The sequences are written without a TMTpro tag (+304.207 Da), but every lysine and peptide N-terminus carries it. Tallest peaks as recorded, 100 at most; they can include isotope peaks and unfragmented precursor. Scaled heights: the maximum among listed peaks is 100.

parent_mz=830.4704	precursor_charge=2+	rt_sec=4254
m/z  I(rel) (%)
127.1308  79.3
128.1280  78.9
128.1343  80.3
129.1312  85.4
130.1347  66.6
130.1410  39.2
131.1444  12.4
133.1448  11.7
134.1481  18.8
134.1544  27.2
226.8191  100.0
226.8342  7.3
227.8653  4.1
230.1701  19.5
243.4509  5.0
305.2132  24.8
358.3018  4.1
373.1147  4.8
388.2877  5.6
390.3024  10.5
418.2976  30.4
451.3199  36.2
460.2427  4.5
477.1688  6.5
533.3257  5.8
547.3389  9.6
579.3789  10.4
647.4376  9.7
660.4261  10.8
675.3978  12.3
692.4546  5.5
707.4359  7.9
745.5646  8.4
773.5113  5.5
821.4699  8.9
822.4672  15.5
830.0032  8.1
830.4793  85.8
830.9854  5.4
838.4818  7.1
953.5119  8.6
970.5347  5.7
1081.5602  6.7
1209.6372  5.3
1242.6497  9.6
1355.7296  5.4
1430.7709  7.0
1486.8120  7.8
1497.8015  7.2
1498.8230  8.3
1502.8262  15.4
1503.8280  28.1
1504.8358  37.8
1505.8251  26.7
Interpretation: IEQFMQQK (very strong)
Mods: only the fixed ones
Elemental formula: C62[13C]14H124N14[15N]4O20S
Calculated monoisotopic mass: 1658.9311 Da
Error: -2.9 ppm
Cleavages seen: 7 of 7
Measured neutral mass: 1658.926 Da
Ions assigned: 451.3199 y1; 579.3789 y2; 707.4359 y3; 838.4818 y4; 1242.6497 y7; 418.2976 b1; 547.3389 b2; 675.3978 b3; 822.4672 b4; 953.5119 b5; 1081.5602 b6; 1209.6372 b7; 390.3024 a1; 821.4699 prec-H2O++; 305.2132 whole tag; 127.1308 reporter; 128.1280 reporter; 128.1343 reporter; 129.1312 reporter; 130.1347 reporter; 130.1410 reporter; 131.1444 reporter; 133.1448 reporter; 134.1481 reporter; 134.1544 reporter

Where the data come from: Proteolysis was carried out with trypsin. The mass spectrometer used for acquisition was Orbitrap Fusion Lumos.